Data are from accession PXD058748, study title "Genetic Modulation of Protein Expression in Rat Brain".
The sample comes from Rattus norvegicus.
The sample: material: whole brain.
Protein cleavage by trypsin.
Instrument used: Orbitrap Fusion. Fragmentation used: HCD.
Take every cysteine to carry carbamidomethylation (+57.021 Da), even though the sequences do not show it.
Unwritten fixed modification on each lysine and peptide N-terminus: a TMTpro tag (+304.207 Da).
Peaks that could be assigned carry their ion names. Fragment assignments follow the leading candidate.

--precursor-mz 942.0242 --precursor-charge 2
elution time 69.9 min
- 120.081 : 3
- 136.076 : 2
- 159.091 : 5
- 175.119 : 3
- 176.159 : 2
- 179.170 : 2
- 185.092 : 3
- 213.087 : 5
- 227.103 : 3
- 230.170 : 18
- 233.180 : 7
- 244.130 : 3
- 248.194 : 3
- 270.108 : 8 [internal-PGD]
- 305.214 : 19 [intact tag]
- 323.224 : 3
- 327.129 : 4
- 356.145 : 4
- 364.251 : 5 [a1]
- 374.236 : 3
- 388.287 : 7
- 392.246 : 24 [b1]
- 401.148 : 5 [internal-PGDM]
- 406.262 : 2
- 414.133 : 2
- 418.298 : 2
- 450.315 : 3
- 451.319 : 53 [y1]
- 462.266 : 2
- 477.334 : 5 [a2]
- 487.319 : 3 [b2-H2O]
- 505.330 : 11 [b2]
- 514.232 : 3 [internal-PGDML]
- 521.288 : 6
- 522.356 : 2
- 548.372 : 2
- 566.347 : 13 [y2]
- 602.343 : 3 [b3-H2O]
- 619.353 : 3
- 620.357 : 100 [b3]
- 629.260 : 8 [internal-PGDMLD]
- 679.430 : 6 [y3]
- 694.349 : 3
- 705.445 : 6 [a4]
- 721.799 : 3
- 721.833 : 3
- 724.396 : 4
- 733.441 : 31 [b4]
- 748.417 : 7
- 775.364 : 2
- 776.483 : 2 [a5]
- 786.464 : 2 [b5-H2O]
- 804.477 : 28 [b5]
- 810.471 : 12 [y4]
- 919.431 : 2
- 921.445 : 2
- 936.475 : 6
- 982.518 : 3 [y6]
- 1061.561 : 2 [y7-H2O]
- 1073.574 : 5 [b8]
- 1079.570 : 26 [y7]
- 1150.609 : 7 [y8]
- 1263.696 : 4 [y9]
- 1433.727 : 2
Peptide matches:
- SLDIAPGDMLDK (firm, 99%)
Modifications: only the fixed ones; Chemical formula: C70[13C]14H141N15[15N]4O26S; Mass error: -1.5 ppm; Matched intensity: 74%; Protein match: tRNA N6-adenosine threonylcarbamoyltransferase, mitochondrial (Osgepl1, Q4V7F3); Position in protein: 192-203; Protein's organism: Rattus norvegicus; Precursor neutral mass: 1882.034 Da; Residues whose order the peaks leave open: G7-D8